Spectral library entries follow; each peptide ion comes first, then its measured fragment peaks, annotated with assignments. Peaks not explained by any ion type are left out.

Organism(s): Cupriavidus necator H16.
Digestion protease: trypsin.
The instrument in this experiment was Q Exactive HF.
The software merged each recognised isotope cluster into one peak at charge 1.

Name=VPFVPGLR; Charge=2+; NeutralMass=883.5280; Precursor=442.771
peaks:
* 120.081/1.00 imm. F
* 169.133/0.19 a2
* 175.119/0.22 y1
* 197.128/0.16 b2
* 217.134/0.46 PF-CO internal
* 245.129/0.66 PF internal
* 344.198/0.23 b3
* 541.347/0.30 y5
* 688.412/0.34 y6
* 785.473/0.19 y7
Assignment confidence: 98%

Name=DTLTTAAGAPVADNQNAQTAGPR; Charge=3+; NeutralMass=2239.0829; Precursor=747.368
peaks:
* 101.071/0.18 imm. Q
* 115.087/0.11 AA-CO internal
* 143.081/0.08 AA internal
* 155.081/0.13 GP internal
* 169.098/0.14 AP internal
* 169.134/1.00 PV-CO internal
* 173.091/0.09 TA internal
* 175.120/0.12 y1
* 185.092/0.25 TT-H2O internal
* 189.086/0.21 a2
* 197.129/0.54 PV internal
* 199.072/0.30 b2-H2O
* 200.103/0.23 AQ internal
* 203.103/0.08 TT internal
* 212.104/0.10 QT-H2O internal
* 215.139/0.17 TL internal
* 217.082/0.50 b2
* 226.119/0.16 GAP internal
* 230.113/0.11 QT internal
* 255.145/0.11 y2-NH3
* 268.166/0.22 APV internal
* 272.170/0.18 y2
* 312.156/0.63 b3-H2O
* 329.192/0.63 y3
* 330.163/0.11 b3
* 383.193/0.40 PVAD internal
* 400.230/0.28 y4
* 413.202/0.13 b4-H2O
* 431.217/0.14 b4
* 497.232/0.09 PVADN internal
* 501.276/0.37 y5
* 585.291/0.11 b6-H2O
* 612.305/0.09 y6-NH3
* 625.291/0.12 PVADNQ internal
* 629.339/0.38 y6
* 700.373/0.35 y7
* 719.851/0.08 y14^2+
* 784.383/0.08 b9-H2O
* 814.416/0.60 y8
* 942.473/0.14 y9
* 1056.514/0.18 y10
* 1154.514/0.09 y11-NH3
* 1171.544/0.18 y11
* 1225.553/0.13 y12-NH3
* 1242.568/0.28 y12
* 1438.682/0.20 y14
Assignment confidence: 99%

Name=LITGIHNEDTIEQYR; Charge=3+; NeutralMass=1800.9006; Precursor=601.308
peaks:
* 101.071/0.03 imm. Q
* 102.056/0.04 imm. E
* 110.072/0.93 imm. H
* 112.088/0.03 imm. R-NH3
* 136.076/0.06 imm. Y
* 158.092/0.04 y1-NH3
* 159.077/0.03 TG internal
* 175.119/0.18 y1
* 187.144/0.04 IT-CO internal
* 199.181/1.00 a2
* 215.139/0.03 IT internal
* 227.176/0.18 b2
* 251.150/0.03 IH internal
* 252.108/0.12 HN internal
* 254.151/0.03 ITG-H2O internal
* 272.160/0.04 ITG internal
* 308.171/0.03 GIH internal
* 338.182/0.05 y2
* 409.218/0.09 TGIH internal
* 466.242/0.11 y3
* 595.285/0.20 y4
* 708.362/0.07 y5
* 809.426/0.10 y6
* 924.438/0.13 y7
* 1053.493/0.11 y8
* 1167.530/0.40 y9
* 1304.583/0.16 y10
* 1575.731/0.10 y13
Assignment confidence: 99%

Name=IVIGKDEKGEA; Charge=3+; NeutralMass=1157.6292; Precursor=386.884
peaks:
* 102.056/0.05 imm. E
* 185.165/1.00 a2
* 201.087/0.10 y2-H2O
* 213.160/0.16 b2
* 301.152/0.03 GKD internal
* 373.171/0.04 KDE internal
* 404.216/0.08 y4
* 417.203/0.03 y8^2+
* 430.193/0.07 GKDE internal
* 473.748/0.04 y9^2+
* 533.257/0.04 y5
* 648.285/0.13 y6
* 776.371/0.03 y7
* 833.399/0.22 y8
Assignment confidence: 99%